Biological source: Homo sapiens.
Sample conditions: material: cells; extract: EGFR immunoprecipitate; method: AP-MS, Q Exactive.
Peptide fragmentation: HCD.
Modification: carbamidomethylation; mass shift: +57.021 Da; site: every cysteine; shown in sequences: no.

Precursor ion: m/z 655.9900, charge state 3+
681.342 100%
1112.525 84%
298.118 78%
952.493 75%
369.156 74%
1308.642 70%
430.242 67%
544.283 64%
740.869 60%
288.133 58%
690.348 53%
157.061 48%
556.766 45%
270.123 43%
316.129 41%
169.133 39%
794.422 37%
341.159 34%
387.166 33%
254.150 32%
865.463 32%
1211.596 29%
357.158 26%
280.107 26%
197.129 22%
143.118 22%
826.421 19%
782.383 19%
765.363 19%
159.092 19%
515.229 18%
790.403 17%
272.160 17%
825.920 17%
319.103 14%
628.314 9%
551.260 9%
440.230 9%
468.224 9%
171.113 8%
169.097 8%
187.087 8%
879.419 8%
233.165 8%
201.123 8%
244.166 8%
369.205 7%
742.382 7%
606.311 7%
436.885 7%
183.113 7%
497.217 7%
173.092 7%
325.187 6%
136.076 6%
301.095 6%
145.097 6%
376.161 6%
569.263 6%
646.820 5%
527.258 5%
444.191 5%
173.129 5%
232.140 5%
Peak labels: 232.140 is y2+ +GR; 430.242 is y4+ +PT; 544.283 is y5+ +N; 681.342 is y6+ +H; 794.422 is y7+ +I; 865.463 is y8+ +A; 952.493 is y9+ +S; 1112.525 is y10+ +C; 556.766 is y10++; 1211.596 is y11+ +V; 1308.642 is y12+ +P; 690.348 is y13++ +A; 740.869 is y14++ +T; 790.403 is y15++ +V; 825.920 is y16++ +A; 316.129 is b2+ +EW; 387.166 is b3+ +A; 527.258 is y5-NH3+; 298.118 is b2-H2O+; 369.156 is b3-H2O+; 468.224 is b4-H2O+; 288.133 is a2+; 143.118 is internal AV-CO; 145.097 is internal TA-CO; 169.097 is internal AP; 169.133 is internal PV-CO; 171.113 is internal AV; 173.092 is internal TA; 173.129 is internal VT-CO; 183.113 is internal VT-H2O; 197.129 is internal PV; 201.123 is internal VT; 254.150 is internal AVT-H2O; 272.160 is internal AVT; 357.158 is internal PVC; 444.191 is internal PVCS; 515.229 is internal PVCSA; 628.314 is internal PVCSAI; 159.092 is immonium W; 826.421 is y16++ iso1
Shortlist:
  EWAVTAPVCSAIHNPTGR, 99%
Mods: only the fixed ones
Molecular formula: C85H132N26O26S
Calculated monoisotopic mass: 1964.9527 Da
Intensity explained: 80%
Cleavages seen: 14 of 17
Protein's organism: Homo sapiens
Precursor neutral mass: 1964.948 Da
Order taken from the database: E1-W2, P15-T16, G17-R18